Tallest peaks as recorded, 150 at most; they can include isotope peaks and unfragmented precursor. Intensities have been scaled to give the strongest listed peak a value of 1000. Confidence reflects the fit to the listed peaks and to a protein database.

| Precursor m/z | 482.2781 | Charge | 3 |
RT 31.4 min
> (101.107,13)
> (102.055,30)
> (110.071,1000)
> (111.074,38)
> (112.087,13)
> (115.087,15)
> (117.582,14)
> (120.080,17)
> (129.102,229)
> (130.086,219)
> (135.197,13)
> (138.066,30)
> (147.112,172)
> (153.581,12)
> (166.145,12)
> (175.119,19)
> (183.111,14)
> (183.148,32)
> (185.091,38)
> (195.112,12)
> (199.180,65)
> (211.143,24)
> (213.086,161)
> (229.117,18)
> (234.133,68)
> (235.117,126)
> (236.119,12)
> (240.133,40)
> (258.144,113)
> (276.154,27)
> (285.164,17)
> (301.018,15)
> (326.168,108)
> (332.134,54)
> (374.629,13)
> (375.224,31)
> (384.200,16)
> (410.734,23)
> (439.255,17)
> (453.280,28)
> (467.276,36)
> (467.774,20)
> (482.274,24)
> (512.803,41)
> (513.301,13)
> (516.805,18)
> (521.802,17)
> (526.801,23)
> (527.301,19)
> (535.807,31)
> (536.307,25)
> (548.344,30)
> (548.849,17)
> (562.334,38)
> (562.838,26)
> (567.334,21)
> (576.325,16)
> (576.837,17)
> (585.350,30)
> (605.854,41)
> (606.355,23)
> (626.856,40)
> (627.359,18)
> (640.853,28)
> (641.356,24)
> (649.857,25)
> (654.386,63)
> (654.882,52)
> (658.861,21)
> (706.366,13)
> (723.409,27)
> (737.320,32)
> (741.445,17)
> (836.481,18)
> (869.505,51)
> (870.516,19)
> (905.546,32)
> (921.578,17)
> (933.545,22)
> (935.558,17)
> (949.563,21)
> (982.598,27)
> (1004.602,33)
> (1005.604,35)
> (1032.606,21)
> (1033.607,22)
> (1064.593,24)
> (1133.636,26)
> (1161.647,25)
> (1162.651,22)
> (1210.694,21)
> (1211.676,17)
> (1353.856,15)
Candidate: HPDLIQRPIVEK
Chance of being right: 99%
Also possible: none
PTMs: none; Calculated mass: 1443.8198 Da; Precursor error: -5.1 ppm; Backbone bonds with an ion: 10 of 11; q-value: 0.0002; From protein: Arsenate reductase (arsC, A0A0K2GC24)
What each peak is: imm. K at 101.107; imm. E at 102.055; imm. H at 110.071; imm. H isotope at 111.074; imm. R-NH3 at 112.087; y1-H2O at 129.102; y1-NH3 at 130.086; y1 at 147.112; internal PI-CO at 183.148; internal PD-CO at 185.091; internal PI at 211.143; internal PD at 213.086; internal DL at 229.117; b2 at 235.117; b2 isotope at 236.119; y2-H2O at 258.144; y2 at 276.154; internal QR at 285.164; internal PDL at 326.168; b3-H2O at 332.134; y3 at 375.224; internal PDLI at 439.255; precursor 3+ at 482.274; b9-H2O 2+ at 526.801; b9-H2O 2+ isotope at 527.301; b9 2+ at 535.807; b9 2+ isotope at 536.307; y9 2+ at 548.344; y9 2+ isotope at 548.849; b5 at 576.325; b10-NH3 2+ at 576.837; y5 at 585.350; y10 2+ at 605.854; y10 2+ isotope at 606.355; b11-H2O 2+ at 640.853; b11-H2O 2+ isotope at 641.356; b11 2+ at 649.857; y11 2+ at 654.386; y11 2+ isotope at 654.882; internal PDLIQR at 723.409; y6 at 741.445; y7 at 869.505; y7 isotope at 870.516; y8 at 982.598; y10 at 1210.694

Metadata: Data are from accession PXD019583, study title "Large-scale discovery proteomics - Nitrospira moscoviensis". In terms of species, the sample is from Nitrospira moscoviensis. Conditions of this sample: run type: fraction series; strain: M-1; genome: NZ_CP011801.1; material: cells; medium: NOB mineral salts medium with nitrite; setting: membrane bioreactor, steady state; extract: soluble protein fraction, high pH reversed-phase fractionated; fraction: high pH fraction 5. Digestion of the proteins employed trypsin. Instrument = Q Exactive.